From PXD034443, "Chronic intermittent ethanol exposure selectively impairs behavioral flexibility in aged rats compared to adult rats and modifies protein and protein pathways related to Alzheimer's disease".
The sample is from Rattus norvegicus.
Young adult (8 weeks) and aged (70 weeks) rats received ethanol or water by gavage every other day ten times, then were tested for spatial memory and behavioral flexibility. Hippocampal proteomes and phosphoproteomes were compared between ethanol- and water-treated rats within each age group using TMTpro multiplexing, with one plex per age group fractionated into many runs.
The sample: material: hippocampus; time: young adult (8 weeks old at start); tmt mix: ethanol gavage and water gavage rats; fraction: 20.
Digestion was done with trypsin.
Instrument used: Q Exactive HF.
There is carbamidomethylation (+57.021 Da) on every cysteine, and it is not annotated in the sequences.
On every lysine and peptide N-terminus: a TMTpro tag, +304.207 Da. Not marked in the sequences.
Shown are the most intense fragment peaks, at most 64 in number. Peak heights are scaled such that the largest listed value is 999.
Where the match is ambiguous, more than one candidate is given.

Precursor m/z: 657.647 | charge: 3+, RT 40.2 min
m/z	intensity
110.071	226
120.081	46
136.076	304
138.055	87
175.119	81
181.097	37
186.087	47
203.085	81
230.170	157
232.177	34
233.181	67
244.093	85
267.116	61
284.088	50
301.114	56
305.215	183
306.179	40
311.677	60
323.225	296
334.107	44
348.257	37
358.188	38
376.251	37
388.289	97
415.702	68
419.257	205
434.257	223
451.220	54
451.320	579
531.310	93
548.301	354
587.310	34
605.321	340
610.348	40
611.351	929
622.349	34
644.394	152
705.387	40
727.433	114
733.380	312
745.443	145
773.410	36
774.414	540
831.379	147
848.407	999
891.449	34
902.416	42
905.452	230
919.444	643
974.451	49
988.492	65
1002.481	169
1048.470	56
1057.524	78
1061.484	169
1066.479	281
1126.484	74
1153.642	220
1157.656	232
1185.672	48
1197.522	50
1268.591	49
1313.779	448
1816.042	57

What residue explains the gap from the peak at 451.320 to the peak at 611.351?
Gap 160.031: cysteine (C) with carbamidomethylation, residue mass 160.031.

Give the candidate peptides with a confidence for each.
NEGQDAM[Oxidation]MYCK
Probability correct: 0.99

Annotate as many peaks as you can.
ion	m/z
y1	451.320
y2	611.351
y2²⁺	306.179
y3	774.414
y4	905.452
b1	419.257
b2	548.301
b3	605.321
b4	733.380
b5	848.407
b6	919.444
b7	1066.479
b8	1197.522
y5-CH4SO	988.492
b3-H2O	587.310
b5-NH3	831.379
b6-NH3	902.416
b7-CH4SO	1002.481
b7-H2O	1048.470
a4	705.387
a6	891.449
GQ internal	186.087
QD internal	244.093
GQD internal	301.114
DAM[Oxidation] internal	334.107
imm. Y	136.076
cleaved tag	305.215

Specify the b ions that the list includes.
b1, b2, b3, b4, b5, b6, b7 and b8.

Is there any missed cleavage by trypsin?
Missed cleavages: none.